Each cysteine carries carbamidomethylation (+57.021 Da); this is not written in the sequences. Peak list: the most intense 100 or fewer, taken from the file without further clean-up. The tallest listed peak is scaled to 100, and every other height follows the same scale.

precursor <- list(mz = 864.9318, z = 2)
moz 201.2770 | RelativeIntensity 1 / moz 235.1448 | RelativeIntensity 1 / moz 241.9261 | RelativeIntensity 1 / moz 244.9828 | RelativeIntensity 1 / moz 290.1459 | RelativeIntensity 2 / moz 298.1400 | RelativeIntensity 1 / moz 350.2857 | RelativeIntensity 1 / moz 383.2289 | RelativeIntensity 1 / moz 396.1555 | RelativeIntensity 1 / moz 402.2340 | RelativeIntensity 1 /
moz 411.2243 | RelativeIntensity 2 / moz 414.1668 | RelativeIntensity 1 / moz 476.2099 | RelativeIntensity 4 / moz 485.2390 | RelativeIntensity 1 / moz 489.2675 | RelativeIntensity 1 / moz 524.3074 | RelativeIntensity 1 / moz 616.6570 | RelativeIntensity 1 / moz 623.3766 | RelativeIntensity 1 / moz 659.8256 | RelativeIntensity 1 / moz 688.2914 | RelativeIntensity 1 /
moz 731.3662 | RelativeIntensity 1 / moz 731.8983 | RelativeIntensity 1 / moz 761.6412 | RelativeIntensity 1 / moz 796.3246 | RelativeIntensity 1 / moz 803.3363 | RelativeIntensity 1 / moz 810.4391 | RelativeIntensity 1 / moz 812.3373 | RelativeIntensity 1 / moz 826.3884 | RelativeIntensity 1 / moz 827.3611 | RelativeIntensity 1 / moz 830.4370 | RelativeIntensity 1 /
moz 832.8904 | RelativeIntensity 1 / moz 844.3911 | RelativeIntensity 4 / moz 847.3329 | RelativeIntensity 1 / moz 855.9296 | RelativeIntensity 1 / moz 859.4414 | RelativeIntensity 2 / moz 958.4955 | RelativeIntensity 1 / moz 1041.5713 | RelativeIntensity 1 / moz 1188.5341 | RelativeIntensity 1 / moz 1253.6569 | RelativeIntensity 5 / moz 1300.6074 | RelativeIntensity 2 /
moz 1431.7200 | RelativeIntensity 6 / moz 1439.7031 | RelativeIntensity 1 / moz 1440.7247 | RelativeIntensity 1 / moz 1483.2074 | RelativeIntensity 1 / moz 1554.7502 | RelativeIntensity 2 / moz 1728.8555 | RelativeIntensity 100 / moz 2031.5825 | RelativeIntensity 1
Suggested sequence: [Delta:H(2)C(2)]-VGDIIVFDRPDGEDR
Posterior probability: 0.35
Neutral mass: 1727.849 Da
Fragment annotation:
290.1459 → y2 +DR
476.2099 → y4 +GE
688.2914 → y6 +PD
844.3911 → y7 +R
659.8256 → y11(2+)
1431.7200 → y12 +I
298.1400 → b3 +[Delta:H(2)C(2)]-VGD
411.2243 → b4 +I
524.3074 → b5 +I
623.3766 → b6 +V
1041.5713 → b9 +FDR
1253.6569 → b11 +PD
1439.7031 → b13 +GE
1554.7502 → b14 +D
826.3884 → y7-H2O
827.3611 → y7-NH3
1188.5341 → y10-NH3
383.2289 → a4
855.9296 → precursor-H2O(2+)
1728.8555 → precursor

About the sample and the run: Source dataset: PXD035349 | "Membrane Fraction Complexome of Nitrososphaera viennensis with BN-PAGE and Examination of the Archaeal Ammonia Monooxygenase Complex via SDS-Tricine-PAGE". Species of origin: Nitrososphaera viennensis EN76. Membrane fractions were isolated by ultracentrifugation, solubilised with DDM and separated by 3-12% BN-PAGE or 15% SDS-Tricine-PAGE. Gel bands were reduced, alkylated and digested with trypsin, chymotrypsin or GluC, then desalted on C18 StageTips. Analysis by nanoLC-MS/MS on a Q Exactive HF-X with HCD. Sample conditions: strain: EN76; material: membrane fraction; medium: freshwater medium with ammonium chloride and pyruvate; setting: continuous bioreactor culture; extract: n-dodecyl-beta-D-maltoside solubilised membrane proteins, gel bands. Digest: trypsin. Processing: isotope clusters collapsed and converted to charge 1; other peaks left as measured.